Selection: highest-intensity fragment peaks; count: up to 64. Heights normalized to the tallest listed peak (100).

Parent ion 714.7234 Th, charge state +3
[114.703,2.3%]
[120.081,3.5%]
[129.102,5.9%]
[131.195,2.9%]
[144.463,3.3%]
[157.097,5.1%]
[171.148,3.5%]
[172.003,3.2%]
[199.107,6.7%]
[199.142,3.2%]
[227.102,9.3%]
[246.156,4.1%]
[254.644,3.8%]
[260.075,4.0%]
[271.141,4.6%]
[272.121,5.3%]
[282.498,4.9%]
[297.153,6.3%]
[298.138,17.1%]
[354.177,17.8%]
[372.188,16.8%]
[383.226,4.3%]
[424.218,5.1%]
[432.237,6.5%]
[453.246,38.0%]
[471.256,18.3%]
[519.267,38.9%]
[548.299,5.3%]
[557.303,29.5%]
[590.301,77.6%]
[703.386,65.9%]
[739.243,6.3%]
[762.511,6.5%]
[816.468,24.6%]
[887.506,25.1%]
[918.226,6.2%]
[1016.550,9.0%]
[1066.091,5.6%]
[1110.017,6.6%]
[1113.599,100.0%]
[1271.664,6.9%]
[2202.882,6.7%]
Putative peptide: GVNTVVVTTSAPEALLASWAR (99%)
Modifications: none
Molecular formula: C95H156N26O30
Intensity explained: 86%
Cleavages seen: 14 of 20
Protein match: Developmental pluripotency-associated protein 4 (DPPA4, Q7L190)
Position in protein: 188-208
Protein's organism: Homo sapiens
Observed mass: 2141.148 Da
Peak identities:
[114.703,2.3%] ?
[120.081,3.5%] ?
[129.102,5.9%] a2
[131.195,2.9%] ?
[144.463,3.3%] ?
[157.097,5.1%] b2
[171.148,3.5%] int(VV-28)
[172.003,3.2%] ?
[199.107,6.7%] int(PE-28)
[199.142,3.2%] int(VV)
[227.102,9.3%] int(PE)
[246.156,4.1%] y2
[254.644,3.8%] ?
[260.075,4.0%] ?
[271.141,4.6%] b3
[272.121,5.3%] ?
[282.498,4.9%] ?
[297.153,6.3%] ?
[298.138,17.1%] int(APE)
[354.177,17.8%] b4-18
[372.188,16.8%] b4
[383.226,4.3%] ?
[424.218,5.1%] ?
[432.237,6.5%] y3
[453.246,38.0%] b5-18
[471.256,18.3%] b5
[519.267,38.9%] y4
[548.299,5.3%] y10-18^2
[557.303,29.5%] y10^2
[590.301,77.6%] y5
[703.386,65.9%] y6
[739.243,6.3%] ?
[762.511,6.5%] ?
[816.468,24.6%] y7
[887.506,25.1%] y8
[918.226,6.2%] ?
[1016.550,9.0%] y9
[1066.091,5.6%] ?
[1110.017,6.6%] ?
[1113.599,100.0%] y10
[1271.664,6.9%] y12
[2202.882,6.7%] ?

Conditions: The sample was prepared from Homo sapiens. How were the ions fragmented? By HCD.